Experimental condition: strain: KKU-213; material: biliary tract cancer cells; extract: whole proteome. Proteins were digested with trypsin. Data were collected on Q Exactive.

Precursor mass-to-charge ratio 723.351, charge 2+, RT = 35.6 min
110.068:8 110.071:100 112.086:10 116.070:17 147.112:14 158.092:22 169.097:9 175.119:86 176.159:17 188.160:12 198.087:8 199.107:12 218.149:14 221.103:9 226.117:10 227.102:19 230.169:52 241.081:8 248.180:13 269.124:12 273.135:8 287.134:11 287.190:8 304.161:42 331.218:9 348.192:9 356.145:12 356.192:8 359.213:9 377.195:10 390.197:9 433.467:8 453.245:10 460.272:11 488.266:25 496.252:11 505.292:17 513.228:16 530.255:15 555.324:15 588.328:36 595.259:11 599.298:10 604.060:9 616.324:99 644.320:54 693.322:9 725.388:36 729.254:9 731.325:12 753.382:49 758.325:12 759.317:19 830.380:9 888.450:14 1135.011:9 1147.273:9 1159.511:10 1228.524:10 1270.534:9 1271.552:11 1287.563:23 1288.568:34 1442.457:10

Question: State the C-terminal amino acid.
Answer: Arginine, R.

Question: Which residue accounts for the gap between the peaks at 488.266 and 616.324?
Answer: The distance between the peaks is 128.058, which fits the residue mass of glutamine (Q), 128.059.

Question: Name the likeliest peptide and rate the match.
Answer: {"[TMT6plex]-GGGSQHYPEER": "near certain"}

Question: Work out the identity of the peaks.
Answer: 110.071 is imm. H, 112.086 is imm. R-17, 158.092 is y1-17, 175.119 is y1, 199.107 is PE-28 internal, 227.102 is PE internal, 230.169 is tag ion, 287.134 is y2-17, 287.190 is b1, 304.161 is y2, 356.145 is PEE internal, 377.195 is b6^2, 460.272 is a4, 488.266 is b4, 513.228 is y4-17, 530.255 is y4, 588.328 is a5, 599.298 is b5-17, 616.324 is b5, 693.322 is y5, 725.388 is a6, 753.382 is b6, 830.380 is y6, 1159.511 is y10

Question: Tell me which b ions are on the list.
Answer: b1, b4, b5 and b6.

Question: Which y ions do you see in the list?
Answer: y1, y2, y4, y5, y6 and y10.

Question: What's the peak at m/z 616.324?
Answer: m/z 616.324 is due to b5, that is, the first 5 residues (GGGSQ), charge 1+.